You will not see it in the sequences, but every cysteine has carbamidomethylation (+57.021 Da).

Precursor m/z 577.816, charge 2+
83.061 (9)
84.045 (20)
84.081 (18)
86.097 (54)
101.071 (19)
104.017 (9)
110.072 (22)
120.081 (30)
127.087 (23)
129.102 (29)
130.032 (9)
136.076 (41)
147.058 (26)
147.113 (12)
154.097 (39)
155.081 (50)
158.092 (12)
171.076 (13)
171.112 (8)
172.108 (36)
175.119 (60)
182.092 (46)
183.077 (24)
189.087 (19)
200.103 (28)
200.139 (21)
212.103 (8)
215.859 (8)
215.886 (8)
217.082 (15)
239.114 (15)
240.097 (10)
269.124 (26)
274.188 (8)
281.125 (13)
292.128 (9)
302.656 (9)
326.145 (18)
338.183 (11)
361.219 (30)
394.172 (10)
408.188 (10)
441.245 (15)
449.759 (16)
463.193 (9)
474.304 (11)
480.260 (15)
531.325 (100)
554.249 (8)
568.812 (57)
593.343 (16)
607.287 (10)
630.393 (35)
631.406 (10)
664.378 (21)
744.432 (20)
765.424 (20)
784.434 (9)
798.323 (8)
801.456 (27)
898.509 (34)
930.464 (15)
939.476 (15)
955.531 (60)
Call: QAGPGNVGISVR, very high, 99%
PTMs: none
Molecular formula: C48H83N17O16
Share of listed intensity explained: 63%
Bonds covered: 10 of 11
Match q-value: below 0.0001
Protein: Filamin (EmuJ_000716400, A0A068YBP2)
Organism: Echinococcus multilocularis
Identified fragments: 84.045 -> immonium Q-NH3, 86.097 -> immonium L/I, 101.071 -> a1, 127.087 -> int(GP-CO), 155.081 -> int(GP), 158.092 -> y1-NH3, 171.112 -> int(GI), 172.108 -> a2, 175.119 -> y1, 182.092 -> b2-H2O, 183.077 -> b2-NH3, 200.103 -> b2, 212.103 -> int(GPG), 239.114 -> b3-H2O, 240.097 -> b3-NH3, 269.124 -> int(PGN), 274.188 -> y2, 326.145 -> int(GPGN), 361.219 -> y3, 394.172 -> b5-NH3, 441.245 -> y9-NH3++, 449.759 -> y9++, 474.304 -> y4, 531.325 -> y5, 568.812 -> prec-H2O++, 607.287 -> b7-NH3, 630.393 -> y6, 744.432 -> y7, 784.434 -> y8-NH3, 801.456 -> y8, 898.509 -> y9, 955.531 -> y10

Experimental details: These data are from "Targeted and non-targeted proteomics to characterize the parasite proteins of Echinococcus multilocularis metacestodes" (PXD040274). Sample from Echinococcus multilocularis. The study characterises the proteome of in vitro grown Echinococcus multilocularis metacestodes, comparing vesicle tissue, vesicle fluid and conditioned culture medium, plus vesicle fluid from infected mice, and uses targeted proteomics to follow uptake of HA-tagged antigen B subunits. Sample details: material: metacestode vesicle tissue; method: nanoLC C18, Q Exactive, data-dependent label-free. Enzyme: trypsin. How were the ions fragmented? By HCD.